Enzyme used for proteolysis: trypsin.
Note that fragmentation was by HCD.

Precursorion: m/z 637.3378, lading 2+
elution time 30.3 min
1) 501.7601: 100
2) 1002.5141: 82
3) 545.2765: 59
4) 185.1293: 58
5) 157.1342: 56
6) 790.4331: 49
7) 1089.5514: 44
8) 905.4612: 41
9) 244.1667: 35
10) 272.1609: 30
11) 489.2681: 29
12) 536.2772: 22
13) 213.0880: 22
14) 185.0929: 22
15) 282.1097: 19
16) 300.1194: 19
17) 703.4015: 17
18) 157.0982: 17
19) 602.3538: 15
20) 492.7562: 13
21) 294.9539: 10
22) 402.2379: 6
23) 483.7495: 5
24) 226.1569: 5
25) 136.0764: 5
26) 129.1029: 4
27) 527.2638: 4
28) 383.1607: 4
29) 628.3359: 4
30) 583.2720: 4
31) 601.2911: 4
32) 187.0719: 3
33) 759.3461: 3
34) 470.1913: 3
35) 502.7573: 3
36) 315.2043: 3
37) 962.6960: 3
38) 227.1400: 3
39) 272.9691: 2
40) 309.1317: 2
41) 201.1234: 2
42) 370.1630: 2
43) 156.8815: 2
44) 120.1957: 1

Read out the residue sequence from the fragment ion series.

Precursor m/z 637.3378 at 2+ works out to 1272.661 Da neutral mass.

y series, reading in from the C-terminus, initial value water plus a proton (19.018):
y2 244.1667: +225.1489 = possibly K + P (order not shown)
y3 315.2043: +71.0376 = A
y4 402.2379: +87.0336 = S
y5 489.2681: +87.0302 = S
y6 602.3538: +113.0857 = L/I
y7 703.4015: +101.0477 = T
y8 790.4331: +87.0316 = S
y9 905.4612: +115.0281 = maybe D
y10 1002.5141: +97.0529 = P
y11 1089.5514: +87.0373 = S
MH+ minus the last y ion: 184.12 = possibly A + L/I (order not shown)

b series, read from the N-terminus, starting from a proton (1.007):
b2 185.1293: +184.1220 = possibly A + L/I (order not shown)
b3 272.1609: +87.0316 = S

Reading, N- to C-terminus: [184.1220 Da]SP[115.0281 Da]STLSSA[225.1489 Da] (unresolved stretches are given as masses). L = Leu or Ile.

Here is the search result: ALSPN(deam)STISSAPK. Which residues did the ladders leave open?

184.1220: AL, 184.121 by calculation
115.0281: N(deam), 115.027 by calculation
225.1489: PK, 225.148 by calculation
Total: 1272.656 Da calculated, 1272.661 Da from the precursor.

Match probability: 99%
Peaks accounted for: 129.1029 -> y1-H2O, 157.0982 -> internal SP-CO, 157.1342 -> a2, 185.0929 -> internal SP, 185.1293 -> b2, 201.1234 -> internal LS, 213.0880 -> internal PN(deam), 226.1569 -> y2-H2O, 227.1400 -> y2-NH3, 244.1667 -> y2, 272.1609 -> b3, 282.1097 -> internal SPN(deam)-H2O, 300.1194 -> internal SPN(deam), 315.2043 -> y3, 402.2379 -> y4, 489.2681 -> y5, 492.7562 -> y10-H2O++, 501.7601 -> y10++, 536.2772 -> y11-H2O++, 545.2765 -> y11++, 602.3538 -> y6, 628.3359 -> precursor-H2O++, 703.4015 -> y7, 790.4331 -> y8, 905.4612 -> y9, 1002.5141 -> y10, 1089.5514 -> y11